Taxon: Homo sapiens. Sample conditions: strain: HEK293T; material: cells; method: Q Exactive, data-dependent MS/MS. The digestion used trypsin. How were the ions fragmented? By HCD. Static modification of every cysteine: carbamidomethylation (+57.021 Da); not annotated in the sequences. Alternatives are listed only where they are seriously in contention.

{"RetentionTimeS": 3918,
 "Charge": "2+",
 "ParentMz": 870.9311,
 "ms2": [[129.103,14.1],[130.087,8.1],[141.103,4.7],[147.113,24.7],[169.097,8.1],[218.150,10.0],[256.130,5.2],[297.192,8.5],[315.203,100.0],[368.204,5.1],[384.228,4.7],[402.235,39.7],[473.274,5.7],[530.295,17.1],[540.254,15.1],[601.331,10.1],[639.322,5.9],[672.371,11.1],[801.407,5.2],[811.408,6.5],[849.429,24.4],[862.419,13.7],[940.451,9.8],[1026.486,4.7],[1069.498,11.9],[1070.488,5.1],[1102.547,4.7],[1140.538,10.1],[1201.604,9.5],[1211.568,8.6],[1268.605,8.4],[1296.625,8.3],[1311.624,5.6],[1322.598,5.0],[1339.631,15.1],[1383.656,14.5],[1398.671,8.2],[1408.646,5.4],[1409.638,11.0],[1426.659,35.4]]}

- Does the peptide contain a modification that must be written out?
  Yes. What should be reported: carbamylation on the N-terminus.

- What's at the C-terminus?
  Lysine, i.e. K.

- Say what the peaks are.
  * 129.103 = y(1)-H2O
* 130.087 = y(1)-NH3
* 141.103 = internal PA-CO
* 147.113 = y(1)
* 169.097 = internal PA
* 218.150 = y(2)
* 256.130 = internal ASP
* 297.192 = y(3)-H2O
* 315.203 = y(3)
* 368.204 = b(3)
* 384.228 = y(4)-H2O
* 402.235 = y(4)
* 473.274 = y(5)
* 530.295 = y(6)
* 540.254 = b(5)
* 601.331 = y(7)
* 639.322 = b(6)
* 672.371 = y(8)
* 801.407 = y(9)
* 811.408 = b(8)
* 862.419 = precursor-NH3++
* 940.451 = b(9)
* 1069.498 = b(10)
* 1102.547 = y(12)
* 1140.538 = b(11)
* 1201.604 = y(13)
* 1211.568 = b(12)
* 1311.624 = a(14)
* 1322.598 = b(14)-NH3
* 1339.631 = b(14)
* 1398.671 = a(15)
* 1408.646 = b(15)-H2O
* 1409.638 = b(15)-NH3
* 1426.659 = b(15)

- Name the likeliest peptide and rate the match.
  - (carb)-APRGDVTAEEAAGASPAK (high)